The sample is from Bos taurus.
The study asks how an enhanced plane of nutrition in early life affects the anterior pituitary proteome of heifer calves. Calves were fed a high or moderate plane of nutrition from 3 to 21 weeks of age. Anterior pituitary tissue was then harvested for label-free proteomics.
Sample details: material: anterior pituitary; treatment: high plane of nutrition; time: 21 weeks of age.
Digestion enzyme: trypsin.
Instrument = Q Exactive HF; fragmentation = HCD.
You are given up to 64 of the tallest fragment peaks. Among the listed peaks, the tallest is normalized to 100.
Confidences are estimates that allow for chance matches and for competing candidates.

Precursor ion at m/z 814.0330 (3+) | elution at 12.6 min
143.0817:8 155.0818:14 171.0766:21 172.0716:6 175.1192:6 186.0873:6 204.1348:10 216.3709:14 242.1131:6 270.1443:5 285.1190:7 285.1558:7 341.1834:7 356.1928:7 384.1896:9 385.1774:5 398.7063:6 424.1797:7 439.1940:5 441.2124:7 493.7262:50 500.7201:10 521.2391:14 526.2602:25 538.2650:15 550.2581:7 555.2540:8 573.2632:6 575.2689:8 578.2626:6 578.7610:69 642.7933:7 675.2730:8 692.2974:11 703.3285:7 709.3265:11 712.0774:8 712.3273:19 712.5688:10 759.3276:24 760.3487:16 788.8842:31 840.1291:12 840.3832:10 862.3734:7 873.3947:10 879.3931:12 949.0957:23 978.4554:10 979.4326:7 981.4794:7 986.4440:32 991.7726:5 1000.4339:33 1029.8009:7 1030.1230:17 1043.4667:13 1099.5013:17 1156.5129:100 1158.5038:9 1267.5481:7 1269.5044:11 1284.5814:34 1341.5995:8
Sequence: GESGNKGEP[+15.9949]GAVGQP[+15.9949]GP[+15.9949]P[+15.9949]GPSGEEGK - tentative
Observed mass: 2439.077 Da
Labelled peaks: y(2) 204.1348, y(7) 703.3285, y(8) 760.3487, y(9) 873.3947, y(10) 986.4440, y(10)++ 493.7262, y(11) 1043.4667, y(14) 1341.5995, b(6) 573.2632, b(8) 759.3276, b(11) 1000.4339, b(11)++ 500.7201, b(12) 1099.5013, b(12)++ 550.2581, b(13)++ 578.7610, b(14) 1284.5814, b(14)++ 642.7933, y(15)-NH3++ 712.3273, b(6)-H2O 555.2540, b(14)-NH3 1267.5481, internal P[+15.9949]G-CO 143.0817, internal GP 155.0818, internal P[+15.9949]G 171.0766, internal GN 172.0716, internal GQ 186.0873, internal QP[+15.9949] 242.1131, internal VGQ 285.1558, internal P[+15.9949]GAV 341.1834, internal AVGQ 356.1928, internal P[+15.9949]GAVGQ 526.2602